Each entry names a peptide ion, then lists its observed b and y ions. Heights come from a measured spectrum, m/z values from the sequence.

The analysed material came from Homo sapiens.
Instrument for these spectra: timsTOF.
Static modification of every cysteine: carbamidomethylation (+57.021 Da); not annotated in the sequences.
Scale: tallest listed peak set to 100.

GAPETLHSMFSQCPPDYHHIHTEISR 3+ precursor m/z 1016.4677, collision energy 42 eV
569.293 78 b6
706.352 46 b7
742.384 60 y6
801.395 100 y13++
855.468 58 y7
924.424 18 b9
1062.489 82 y17++
1096.968 45 b19++

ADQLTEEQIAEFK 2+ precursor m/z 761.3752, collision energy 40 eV
315.130 80 b3
423.224 100 y3
428.214 54 b4
494.261 78 y4
529.262 61 b5
607.345 22 y5
735.404 40 y6
787.347 50 b7
864.446 11 y7
915.405 64 b8
993.489 41 y8
1028.490 93 b9
1094.536 60 y9
1450.706 11 y12

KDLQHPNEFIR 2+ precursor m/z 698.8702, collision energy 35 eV
288.203 86 y2
435.271 83 y3
485.272 87 b4
622.331 72 b5
678.357 27 y5
775.410 100 y6
912.469 30 y7
962.469 86 b8
1040.527 90 y8
1153.611 13 y9

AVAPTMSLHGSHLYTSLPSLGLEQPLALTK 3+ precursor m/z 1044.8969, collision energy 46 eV
591.858 39 y11++
651.835 32 b13++
683.901 100 y13++
783.890 22 b15++
827.406 15 b16++
883.948 33 b17++
899.520 22 y8
975.991 20 b19++
1012.604 21 y9
1032.533 23 b20++
1069.625 13 y10
1238.184 33 y23++
1246.136 18 b24++
1366.794 10 y13
1397.744 17 y26++

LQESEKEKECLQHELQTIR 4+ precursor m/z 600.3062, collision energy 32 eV
371.193 56 b3
448.751 100 y7++
517.309 71 y4
630.393 44 y5
713.859 65 y11++
715.362 67 b6
759.436 53 y6
777.906 38 y12++
820.391 58 b13++
842.428 52 y13++
884.912 89 b14++
896.495 37 y7
906.475 65 y14++
1014.513 86 y16++

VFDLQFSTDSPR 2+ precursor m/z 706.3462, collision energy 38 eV
247.144 11 b2
359.204 44 y3
362.171 45 b3
474.231 42 y4
475.255 28 b4
575.278 44 y5
603.314 43 b5
662.310 45 y6
750.382 36 b6
809.379 100 y7
937.437 48 y8
938.462 53 b8
1050.521 22 y9
1165.548 20 y10
1312.617 22 y11

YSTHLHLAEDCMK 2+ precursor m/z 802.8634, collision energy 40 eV
278.153 60 y2
438.184 63 y3
489.209 35 b4
553.211 55 y4
602.293 100 b5
682.253 37 y5
739.352 82 b6
753.291 75 y6
852.436 35 b7
866.375 54 y7
923.473 67 b8
1003.434 48 y8
1052.516 62 b9
1116.518 21 y9
1167.543 8 b10

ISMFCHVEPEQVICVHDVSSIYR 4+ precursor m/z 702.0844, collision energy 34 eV
338.182 64 y2
451.266 35 y3
488.746 57 y8++
502.720 70 b8++
538.298 53 y4
551.246 37 b9++
618.296 98 y10++
625.330 76 y5
639.263 36 b5
674.838 76 y11++
724.372 25 y12++
724.399 100 y6
776.322 82 b6
788.401 51 y13++
839.426 89 y7
852.922 68 y14++
875.390 34 b7
901.449 89 y15++
965.970 74 y16++
976.485 49 y8
1004.433 32 b8
1075.553 30 y9
1084.034 46 y18++
1101.486 38 b9
1164.049 30 y19++
1230.528 53 b10
1235.584 59 y10
1237.583 42 y20++

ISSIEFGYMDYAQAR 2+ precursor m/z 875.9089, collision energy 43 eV
374.215 87 y3
445.252 63 y4
608.315 54 y5
677.350 80 b6
723.342 67 y6
854.383 47 y7
1017.446 80 y8
1074.467 100 y9
1143.503 37 b10
1221.536 86 y10
1350.578 58 y11

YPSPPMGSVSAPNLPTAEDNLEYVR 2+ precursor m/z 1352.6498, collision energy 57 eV
673.301 75 b6
793.420 97 y6
908.447 53 y7
916.423 68 b9
1003.455 43 b10
1037.490 100 y8
1074.492 12 b11

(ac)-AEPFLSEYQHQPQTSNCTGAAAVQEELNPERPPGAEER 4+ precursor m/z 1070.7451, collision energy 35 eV
340.150 83 b3
487.219 100 b4
600.303 32 b5
687.335 24 b6
755.368 23 y7
799.368 43 b13++
849.892 47 b14++
950.429 39 b16++
960.974 53 y17++
1060.522 40 y20++
1080.968 27 b18++
1111.046 43 y21++
1191.061 43 y22++
1244.558 38 b10
1291.599 51 y24++

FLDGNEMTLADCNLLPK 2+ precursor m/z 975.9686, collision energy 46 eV
244.166 96 y2
357.250 88 y3
376.187 65 b3
547.251 68 b5
676.294 60 b6
744.407 45 y6
807.334 9 b7
859.434 9 y7
908.382 57 b8
930.471 100 y8
1043.555 58 y9
1144.603 21 y10
1275.644 55 y11
1404.686 68 y12